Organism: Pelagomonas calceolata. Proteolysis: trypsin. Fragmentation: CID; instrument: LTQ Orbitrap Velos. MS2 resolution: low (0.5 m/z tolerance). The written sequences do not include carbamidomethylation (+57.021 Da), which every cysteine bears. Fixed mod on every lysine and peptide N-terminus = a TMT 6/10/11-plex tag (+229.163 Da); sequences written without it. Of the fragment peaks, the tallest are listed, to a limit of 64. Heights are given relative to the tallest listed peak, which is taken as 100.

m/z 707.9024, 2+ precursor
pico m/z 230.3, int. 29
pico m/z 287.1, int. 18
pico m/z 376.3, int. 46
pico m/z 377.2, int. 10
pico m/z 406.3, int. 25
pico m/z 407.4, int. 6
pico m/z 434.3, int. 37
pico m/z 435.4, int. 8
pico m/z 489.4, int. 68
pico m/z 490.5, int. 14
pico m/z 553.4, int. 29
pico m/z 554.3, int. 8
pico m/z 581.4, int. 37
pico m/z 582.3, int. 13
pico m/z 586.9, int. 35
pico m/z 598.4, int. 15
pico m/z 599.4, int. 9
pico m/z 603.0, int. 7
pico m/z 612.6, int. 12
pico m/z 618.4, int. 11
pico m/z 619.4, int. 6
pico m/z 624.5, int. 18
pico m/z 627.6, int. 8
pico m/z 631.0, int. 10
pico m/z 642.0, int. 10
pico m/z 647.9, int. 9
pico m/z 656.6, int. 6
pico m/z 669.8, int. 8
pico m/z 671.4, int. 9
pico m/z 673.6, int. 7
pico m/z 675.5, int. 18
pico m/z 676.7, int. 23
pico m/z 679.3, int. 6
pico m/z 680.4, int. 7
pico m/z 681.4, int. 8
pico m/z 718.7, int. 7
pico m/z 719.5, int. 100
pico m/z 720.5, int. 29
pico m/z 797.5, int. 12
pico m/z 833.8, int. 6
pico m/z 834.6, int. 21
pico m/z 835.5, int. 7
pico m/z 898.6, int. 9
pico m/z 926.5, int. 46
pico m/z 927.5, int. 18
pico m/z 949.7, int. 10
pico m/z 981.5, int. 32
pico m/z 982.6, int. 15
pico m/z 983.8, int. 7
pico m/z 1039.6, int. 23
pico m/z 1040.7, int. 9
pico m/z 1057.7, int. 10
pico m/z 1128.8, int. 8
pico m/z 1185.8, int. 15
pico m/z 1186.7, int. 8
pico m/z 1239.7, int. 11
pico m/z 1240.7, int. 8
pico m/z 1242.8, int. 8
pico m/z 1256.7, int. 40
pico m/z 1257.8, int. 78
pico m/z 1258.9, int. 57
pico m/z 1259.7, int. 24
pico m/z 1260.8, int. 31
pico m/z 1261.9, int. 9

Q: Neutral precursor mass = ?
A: Applying (m/z − 1.00728) × 2 yields 1413.790 Da.

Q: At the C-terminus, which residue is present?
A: Lysine, K.

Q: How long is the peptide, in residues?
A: 8 residues in total.

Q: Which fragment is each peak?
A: b1 (287.1), y1 (376.3), y1+i (377.2), a2 (406.3), b2 (434.3), b2+i (435.4), y2 (489.4), y2+i (490.5), a3 (553.4), b3 (581.4), b3+i (582.3), y3 (618.4), b4-NH3 (679.3), y4 (719.5), y4+i (720.5), b5 (797.5), y5 (834.6), y5+i (835.5), b6 (926.5), b6+i (927.5), y6 (981.5), y6+i (982.6), b7 (1039.6), b7+i (1040.7), y7 (1128.8)

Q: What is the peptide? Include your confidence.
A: GFFDTELK, probability 99%